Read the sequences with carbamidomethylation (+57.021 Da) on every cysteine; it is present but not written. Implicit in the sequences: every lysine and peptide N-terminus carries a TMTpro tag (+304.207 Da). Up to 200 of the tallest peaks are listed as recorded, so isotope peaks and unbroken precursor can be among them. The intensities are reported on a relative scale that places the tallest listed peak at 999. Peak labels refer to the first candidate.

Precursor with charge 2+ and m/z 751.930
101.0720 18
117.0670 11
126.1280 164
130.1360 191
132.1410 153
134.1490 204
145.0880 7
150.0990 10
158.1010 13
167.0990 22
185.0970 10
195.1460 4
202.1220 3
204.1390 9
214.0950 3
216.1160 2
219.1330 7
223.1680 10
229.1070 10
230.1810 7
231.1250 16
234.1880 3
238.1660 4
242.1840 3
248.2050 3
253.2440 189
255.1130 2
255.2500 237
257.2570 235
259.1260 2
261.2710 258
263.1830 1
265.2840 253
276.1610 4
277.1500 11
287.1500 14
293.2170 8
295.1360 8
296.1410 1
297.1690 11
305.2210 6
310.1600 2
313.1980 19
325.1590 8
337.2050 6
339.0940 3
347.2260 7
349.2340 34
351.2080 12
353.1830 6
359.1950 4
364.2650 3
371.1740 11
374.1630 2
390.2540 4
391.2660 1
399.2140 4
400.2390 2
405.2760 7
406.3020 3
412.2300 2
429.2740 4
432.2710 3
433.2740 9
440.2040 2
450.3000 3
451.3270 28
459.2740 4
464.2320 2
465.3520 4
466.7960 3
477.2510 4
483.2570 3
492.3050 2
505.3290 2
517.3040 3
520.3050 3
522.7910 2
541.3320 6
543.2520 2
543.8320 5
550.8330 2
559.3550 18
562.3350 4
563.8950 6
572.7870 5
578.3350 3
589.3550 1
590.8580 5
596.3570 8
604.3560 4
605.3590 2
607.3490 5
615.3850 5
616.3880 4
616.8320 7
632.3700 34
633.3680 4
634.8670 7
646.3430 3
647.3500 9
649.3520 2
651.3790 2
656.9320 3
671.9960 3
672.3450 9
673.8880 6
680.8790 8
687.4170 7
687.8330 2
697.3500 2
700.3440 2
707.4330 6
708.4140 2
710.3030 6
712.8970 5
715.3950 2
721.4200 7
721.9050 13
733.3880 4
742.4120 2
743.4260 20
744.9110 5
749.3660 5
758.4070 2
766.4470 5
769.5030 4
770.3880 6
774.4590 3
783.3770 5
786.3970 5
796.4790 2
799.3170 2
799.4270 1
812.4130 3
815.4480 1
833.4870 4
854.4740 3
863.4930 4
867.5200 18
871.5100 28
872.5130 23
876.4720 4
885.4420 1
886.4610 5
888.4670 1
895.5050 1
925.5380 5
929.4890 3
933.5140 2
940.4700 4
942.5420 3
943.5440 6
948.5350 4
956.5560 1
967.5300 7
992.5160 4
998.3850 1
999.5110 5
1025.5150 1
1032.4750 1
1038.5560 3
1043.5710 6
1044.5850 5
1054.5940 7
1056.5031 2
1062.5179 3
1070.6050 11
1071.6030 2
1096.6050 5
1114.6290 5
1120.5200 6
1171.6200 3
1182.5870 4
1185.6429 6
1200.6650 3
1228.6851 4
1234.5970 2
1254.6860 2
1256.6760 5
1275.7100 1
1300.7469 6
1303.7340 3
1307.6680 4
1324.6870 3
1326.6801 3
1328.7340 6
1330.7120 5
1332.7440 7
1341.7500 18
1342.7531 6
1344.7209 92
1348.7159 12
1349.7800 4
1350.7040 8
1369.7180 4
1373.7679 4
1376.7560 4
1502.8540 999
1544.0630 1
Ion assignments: 559.3550 [y5], 687.4170 [y6], 774.4590 [y7], 871.5100 [y8], 942.5420 [y9], 1070.6050 [y10], 433.2740 [b1], 632.3700 [b3], 1043.5710 [b7], 1114.6290 [b8], 1328.7340 [b10], 854.4740 [y8-NH3], 799.4270 [b5-NH3], 1096.6050 [b8-H2O], 405.2760 [a1], 1300.7469 [a10], 743.4260 [prec-NH3^2], 1502.8540 [prec], 101.0720 [Q immonium], 126.1280 [reporter], 130.1360 [reporter], 132.1410 [reporter], 134.1490 [reporter], 633.3680 [b3 iso1], 872.5130 [y8 iso1], 1071.6030 [y10 iso1]
ID: QQAPSQVAITR, 55%
Measured neutral mass: 1501.845 Da

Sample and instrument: The sample comes from Cricetulus griseus. Recorded for this sample: run type: fraction series; strain: CHO-K1 GS; material: cells; extract: tryptic peptides, high pH reversed-phase fraction; fraction: fraction 2. Proteins were proteolysed with trypsin. The peptides were measured on timsTOF Pro.